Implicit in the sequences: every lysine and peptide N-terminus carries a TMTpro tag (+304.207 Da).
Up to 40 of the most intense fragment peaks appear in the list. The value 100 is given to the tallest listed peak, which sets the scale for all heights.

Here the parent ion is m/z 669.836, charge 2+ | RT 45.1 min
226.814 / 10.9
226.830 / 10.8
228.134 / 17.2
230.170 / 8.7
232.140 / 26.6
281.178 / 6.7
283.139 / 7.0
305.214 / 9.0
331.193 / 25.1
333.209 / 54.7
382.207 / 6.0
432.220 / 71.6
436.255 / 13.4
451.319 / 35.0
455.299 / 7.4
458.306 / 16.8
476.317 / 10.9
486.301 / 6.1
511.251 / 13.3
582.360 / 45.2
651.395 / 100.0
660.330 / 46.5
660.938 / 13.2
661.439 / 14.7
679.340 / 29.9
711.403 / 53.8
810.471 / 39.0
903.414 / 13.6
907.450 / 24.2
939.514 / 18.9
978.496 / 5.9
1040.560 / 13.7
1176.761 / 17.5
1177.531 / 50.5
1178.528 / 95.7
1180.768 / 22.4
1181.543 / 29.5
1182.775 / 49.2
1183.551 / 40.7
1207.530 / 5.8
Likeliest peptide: MGADIDAEGR
Assignment confidence: high
Calculated monoisotopic mass: 1337.6570 Da
Explained intensity: 22%
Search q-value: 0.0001
Protein: Flagellar motor stator protein MotA (B9G79_03130, A0A1Z3N593)
Order taken from the database: G2-D4, I5-D6, G9-R10
What each peak is: y2+ at 232.14, y4+ at 432.22, y6+ at 660.33, y9+ at 903.41, b1+ at 436.26, b4+ at 679.34, b6+ at 907.45, b7+ at 978.50, intact tag at 305.21

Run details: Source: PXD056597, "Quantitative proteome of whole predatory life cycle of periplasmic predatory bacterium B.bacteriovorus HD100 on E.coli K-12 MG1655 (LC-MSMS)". Species: Bdellovibrio bacteriovorus HD100. The sample: strain: HD100 and K-12 MG1655; material: cell pellet; genotype: wild type; medium: Ca/HEPES buffer. The enzyme used for digestion was trypsin. The instrument in this experiment was Orbitrap Fusion Lumos.